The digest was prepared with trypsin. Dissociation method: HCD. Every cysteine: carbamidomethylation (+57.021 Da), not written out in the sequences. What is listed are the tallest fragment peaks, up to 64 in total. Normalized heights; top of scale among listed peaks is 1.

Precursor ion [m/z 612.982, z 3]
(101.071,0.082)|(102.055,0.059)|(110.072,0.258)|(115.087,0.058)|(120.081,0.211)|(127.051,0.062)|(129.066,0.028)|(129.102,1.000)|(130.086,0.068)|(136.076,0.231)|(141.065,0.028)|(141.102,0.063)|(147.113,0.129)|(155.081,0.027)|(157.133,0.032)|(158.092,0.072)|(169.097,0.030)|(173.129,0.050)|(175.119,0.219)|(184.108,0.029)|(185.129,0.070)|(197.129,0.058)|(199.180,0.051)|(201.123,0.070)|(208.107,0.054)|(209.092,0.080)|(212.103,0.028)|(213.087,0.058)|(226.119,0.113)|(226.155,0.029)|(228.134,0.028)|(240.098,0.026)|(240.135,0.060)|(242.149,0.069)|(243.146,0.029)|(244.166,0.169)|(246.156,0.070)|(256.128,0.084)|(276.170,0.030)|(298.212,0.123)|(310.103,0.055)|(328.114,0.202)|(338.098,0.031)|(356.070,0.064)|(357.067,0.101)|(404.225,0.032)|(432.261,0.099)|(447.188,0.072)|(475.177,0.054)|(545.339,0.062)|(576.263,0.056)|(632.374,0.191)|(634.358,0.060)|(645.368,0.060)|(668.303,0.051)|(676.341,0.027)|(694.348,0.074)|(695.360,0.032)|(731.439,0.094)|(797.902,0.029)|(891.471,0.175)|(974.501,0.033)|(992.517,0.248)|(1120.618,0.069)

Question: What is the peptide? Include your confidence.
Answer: KNPDDFKTCVSLAVSR
Certainty: 99%

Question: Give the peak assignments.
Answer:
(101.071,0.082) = unassigned|(102.055,0.059) = unassigned|(110.072,0.258) = unassigned|(115.087,0.058) = unassigned|(120.081,0.211) = immonium F|(127.051,0.062) = unassigned|(129.066,0.028) = unassigned|(129.102,1.000) = unassigned|(130.086,0.068) = unassigned|(136.076,0.231) = unassigned|(141.065,0.028) = unassigned|(141.102,0.063) = unassigned|(147.113,0.129) = unassigned|(155.081,0.027) = unassigned|(157.133,0.032) = unassigned|(158.092,0.072) = y1-NH3|(169.097,0.030) = unassigned|(173.129,0.050) = unassigned|(175.119,0.219) = y1|(184.108,0.029) = unassigned|(185.129,0.070) = unassigned|(197.129,0.058) = unassigned|(199.180,0.051) = unassigned|(201.123,0.070) = unassigned|(208.107,0.054) = unassigned|(209.092,0.080) = unassigned|(212.103,0.028) = unassigned|(213.087,0.058) = unassigned|(226.119,0.113) = b2-NH3|(226.155,0.029) = unassigned|(228.134,0.028) = unassigned|(240.098,0.026) = unassigned|(240.135,0.060) = unassigned|(242.149,0.069) = unassigned|(243.146,0.029) = b2|(244.166,0.169) = unassigned|(246.156,0.070) = unassigned|(256.128,0.084) = unassigned|(276.170,0.030) = unassigned|(298.212,0.123) = unassigned|(310.103,0.055) = unassigned|(328.114,0.202) = PDD internal|(338.098,0.031) = unassigned|(356.070,0.064) = unassigned|(357.067,0.101) = unassigned|(404.225,0.032) = unassigned|(432.261,0.099) = y4|(447.188,0.072) = unassigned|(475.177,0.054) = unassigned|(545.339,0.062) = y5|(576.263,0.056) = unassigned|(632.374,0.191) = y6|(634.358,0.060) = y11++|(645.368,0.060) = unassigned|(668.303,0.051) = unassigned|(676.341,0.027) = unassigned|(694.348,0.074) = b12-H2O++|(695.360,0.032) = unassigned|(731.439,0.094) = y7|(797.902,0.029) = y14++|(891.471,0.175) = y8|(974.501,0.033) = y9-H2O|(992.517,0.248) = y9|(1120.618,0.069) = y10

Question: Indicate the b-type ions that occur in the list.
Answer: b2.